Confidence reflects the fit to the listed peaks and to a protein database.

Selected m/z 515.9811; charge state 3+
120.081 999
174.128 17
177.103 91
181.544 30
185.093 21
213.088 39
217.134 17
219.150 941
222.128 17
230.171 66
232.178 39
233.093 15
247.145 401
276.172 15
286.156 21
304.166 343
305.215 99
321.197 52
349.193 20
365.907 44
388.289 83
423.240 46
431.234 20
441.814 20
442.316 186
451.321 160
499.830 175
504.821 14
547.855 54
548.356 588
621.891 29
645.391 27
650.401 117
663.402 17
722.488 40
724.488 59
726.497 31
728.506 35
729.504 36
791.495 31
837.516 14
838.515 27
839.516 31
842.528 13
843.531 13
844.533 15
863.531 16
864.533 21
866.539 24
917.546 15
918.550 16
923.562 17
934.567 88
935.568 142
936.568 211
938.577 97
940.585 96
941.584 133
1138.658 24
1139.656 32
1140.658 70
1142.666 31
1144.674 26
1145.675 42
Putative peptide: FVGFPDK[+304.2071]K[+304.2071]
Match confidence: 0.99
Chemical formula: C62[13C]14H118N12[15N]4O17
Calculated monoisotopic mass: 1544.9212 Da
Precursor mass error: +0.2 ppm
Backbone bonds with an ion: 6 of 7
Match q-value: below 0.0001
Protein match: Hyaluronan and proteoglycan link protein 1 (Hapln1, Q9QUP5)
Position in protein: 336-343
Precursor neutral mass: 1544.921 Da
Order taken from the database: F1-V2
Peak identities:
120.081 999 imm F
174.128 17 unknown
177.103 91 unknown
181.544 30 unknown
185.093 21 PD-CO internal
213.088 39 PD internal
217.134 17 unknown
219.150 941 a(2)
222.128 17 unknown
230.171 66 unknown
232.178 39 unknown
233.093 15 unknown
247.145 401 b(2)
276.172 15 a(3)
286.156 21 b(3)-H2O
304.166 343 b(3)
305.215 99 tag ion
321.197 52 unknown
349.193 20 unknown
365.907 44 unknown
388.289 83 unknown
423.240 46 unknown
431.234 20 unknown
441.814 20 unknown
442.316 186 y(2)++
451.321 160 y(1)
499.830 175 y(3)++
504.821 14 unknown
547.855 54 unknown
548.356 588 y(4)++
621.891 29 y(5)++
645.391 27 PDK[+304.2071] internal
650.401 117 y(6)++
663.402 17 unknown
722.488 40 unknown
724.488 59 unknown
726.497 31 unknown
728.506 35 unknown
729.504 36 unknown
791.495 31 unknown
837.516 14 unknown
838.515 27 unknown
839.516 31 unknown
842.528 13 unknown
843.531 13 unknown
844.533 15 unknown
863.531 16 unknown
864.533 21 unknown
866.539 24 unknown
917.546 15 unknown
918.550 16 unknown
923.562 17 unknown
934.567 88 unknown
935.568 142 unknown
936.568 211 unknown
938.577 97 unknown
940.585 96 unknown
941.584 133 unknown
1138.658 24 unknown
1139.656 32 unknown
1140.658 70 unknown
1142.666 31 unknown
1144.674 26 unknown
1145.675 42 unknown

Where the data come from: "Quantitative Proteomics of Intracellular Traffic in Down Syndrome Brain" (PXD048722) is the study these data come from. The sample comes from Mus musculus. Experimental condition: strain: Ts65Dn x B6C3F1 offspring; material: cerebral cortex synaptic fraction; extract: Triton-insoluble synaptic fraction. Protease: trypsin. Instrument for these spectra: Orbitrap Fusion.